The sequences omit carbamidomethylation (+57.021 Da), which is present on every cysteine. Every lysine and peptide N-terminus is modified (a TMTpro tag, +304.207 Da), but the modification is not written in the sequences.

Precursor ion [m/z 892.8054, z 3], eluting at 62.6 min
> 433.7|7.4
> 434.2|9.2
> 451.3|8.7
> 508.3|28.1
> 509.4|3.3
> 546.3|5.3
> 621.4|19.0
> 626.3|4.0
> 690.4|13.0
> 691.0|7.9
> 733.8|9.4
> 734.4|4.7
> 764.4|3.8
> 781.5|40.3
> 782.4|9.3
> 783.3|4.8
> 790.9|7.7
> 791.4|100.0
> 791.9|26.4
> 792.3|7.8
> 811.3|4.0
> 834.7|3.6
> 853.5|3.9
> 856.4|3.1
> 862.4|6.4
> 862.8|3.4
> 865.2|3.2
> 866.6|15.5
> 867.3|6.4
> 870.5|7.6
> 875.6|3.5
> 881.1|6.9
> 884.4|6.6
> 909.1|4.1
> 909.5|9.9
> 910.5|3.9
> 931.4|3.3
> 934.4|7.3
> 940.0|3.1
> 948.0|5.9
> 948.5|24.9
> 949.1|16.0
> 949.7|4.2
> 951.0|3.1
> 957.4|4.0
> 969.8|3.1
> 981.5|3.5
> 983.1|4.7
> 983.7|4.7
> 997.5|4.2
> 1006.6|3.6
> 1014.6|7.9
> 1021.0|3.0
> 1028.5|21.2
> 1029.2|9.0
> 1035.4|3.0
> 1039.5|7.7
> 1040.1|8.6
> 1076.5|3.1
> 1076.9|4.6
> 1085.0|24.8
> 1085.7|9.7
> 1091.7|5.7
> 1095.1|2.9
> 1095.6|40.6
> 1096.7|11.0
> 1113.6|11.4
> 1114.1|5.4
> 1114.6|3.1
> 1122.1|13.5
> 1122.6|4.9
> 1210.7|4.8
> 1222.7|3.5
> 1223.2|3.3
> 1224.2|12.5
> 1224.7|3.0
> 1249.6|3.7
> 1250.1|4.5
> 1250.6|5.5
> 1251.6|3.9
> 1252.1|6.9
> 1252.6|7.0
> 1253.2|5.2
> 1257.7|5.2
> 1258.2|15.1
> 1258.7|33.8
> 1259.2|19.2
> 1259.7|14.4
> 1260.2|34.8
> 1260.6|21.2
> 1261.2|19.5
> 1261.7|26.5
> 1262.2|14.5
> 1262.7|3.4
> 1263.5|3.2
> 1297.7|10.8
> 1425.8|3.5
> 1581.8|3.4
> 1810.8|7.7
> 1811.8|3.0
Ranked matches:
1. EKPQCQSDWQCLGK [firm]
Calculated monoisotopic mass: 2675.3981 Da
Mass error: -1.4 ppm
Bond coverage: 12 of 13
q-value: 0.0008
Cleavage: one end was not made by the enzyme
Order not shown by the fragments: P3-Q4
Fragment annotation:
  791.4 b8^2+
  1095.6 y6
  781.5 y4
  508.3 y2
  948.5 b10^2+
  1085.0 b12^2+
  1028.5 b11^2+
  621.4 y3
  866.6 b2
  1122.1 y13^2+
  690.4 b6^2+
  1096.7 y6 iso1
  1297.7 y8
  909.5 y5
  733.8 b7^2+
  782.4 y4 iso1
  434.2 b1
  451.3 y1
  1810.8 y12
  884.4 b9^2+
  1091.7 b4
  546.3 b4^2+
  1210.7 y7
  626.3 b5^2+
  910.5 y5 iso1
  764.4 y4-NH3
  1425.8 y9
  1581.8 b8
  509.4 y2 iso1
  1811.8 y12 iso1

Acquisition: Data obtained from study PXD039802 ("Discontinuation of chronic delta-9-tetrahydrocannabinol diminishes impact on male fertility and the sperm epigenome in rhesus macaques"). The origin of the sample is Macaca mulatta. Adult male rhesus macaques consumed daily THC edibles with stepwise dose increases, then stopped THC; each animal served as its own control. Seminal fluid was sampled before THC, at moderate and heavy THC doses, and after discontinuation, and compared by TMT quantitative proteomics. Conditions of this sample: run type: fraction series; material: seminal fluid; mixed conditions: pre-THC, moderate THC, heavy THC and post-discontinuation samples plus pooled reference. Protease for the digest: trypsin. Instrument = Orbitrap Fusion. MS2 resolution: low (0.5 m/z tolerance).